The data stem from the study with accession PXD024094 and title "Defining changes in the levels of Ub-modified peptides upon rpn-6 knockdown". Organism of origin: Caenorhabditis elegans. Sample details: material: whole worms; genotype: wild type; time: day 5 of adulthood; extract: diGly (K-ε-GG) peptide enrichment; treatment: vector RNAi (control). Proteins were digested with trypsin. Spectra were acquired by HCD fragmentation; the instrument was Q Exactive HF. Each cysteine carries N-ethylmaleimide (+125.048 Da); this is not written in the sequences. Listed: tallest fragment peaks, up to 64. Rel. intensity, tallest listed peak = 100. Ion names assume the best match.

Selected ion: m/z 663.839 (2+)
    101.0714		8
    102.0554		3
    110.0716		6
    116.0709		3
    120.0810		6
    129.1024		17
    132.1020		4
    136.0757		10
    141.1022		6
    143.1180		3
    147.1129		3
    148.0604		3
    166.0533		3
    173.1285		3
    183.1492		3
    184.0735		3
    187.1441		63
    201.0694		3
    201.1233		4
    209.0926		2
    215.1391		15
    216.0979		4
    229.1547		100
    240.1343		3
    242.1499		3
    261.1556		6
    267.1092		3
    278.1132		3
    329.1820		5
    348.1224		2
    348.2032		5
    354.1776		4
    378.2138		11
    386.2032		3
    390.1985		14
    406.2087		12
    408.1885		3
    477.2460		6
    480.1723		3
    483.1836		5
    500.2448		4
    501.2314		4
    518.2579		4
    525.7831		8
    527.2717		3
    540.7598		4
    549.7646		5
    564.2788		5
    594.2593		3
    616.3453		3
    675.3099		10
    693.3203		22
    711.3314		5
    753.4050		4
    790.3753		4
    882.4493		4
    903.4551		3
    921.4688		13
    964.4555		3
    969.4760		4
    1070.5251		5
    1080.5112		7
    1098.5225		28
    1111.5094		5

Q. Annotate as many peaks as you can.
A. 102.06: imm(E), 110.07: imm(H), 132.10: y1, 136.08: imm(Y), 229.15: y2, 267.11: int HE, 348.20: int PIH, 378.21: a2, 406.21: b2, 477.25: int PIHE, 483.18: int HESE, 540.76: b8-H2O²⁺, 549.76: b8²⁺, 564.28: int PIHES, 616.35: b4, 693.32: y6-H2O, 711.33: y6, 753.41: b5, 882.45: b6, 903.46: y8-H2O, 921.47: y8, 969.48: b7, 1070.53: a8, 1080.51: b8-H2O, 1098.52: b8

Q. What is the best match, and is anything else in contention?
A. K(gg)YPIHESEPL
Confidence: confident

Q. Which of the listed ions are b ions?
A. b2, b4, b5, b6, b7 and b8.

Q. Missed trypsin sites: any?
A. None present.

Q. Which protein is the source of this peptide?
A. Uncharacterized protein F54D1.6 (F54D1.6, Q20762), residues 1376 to 1385.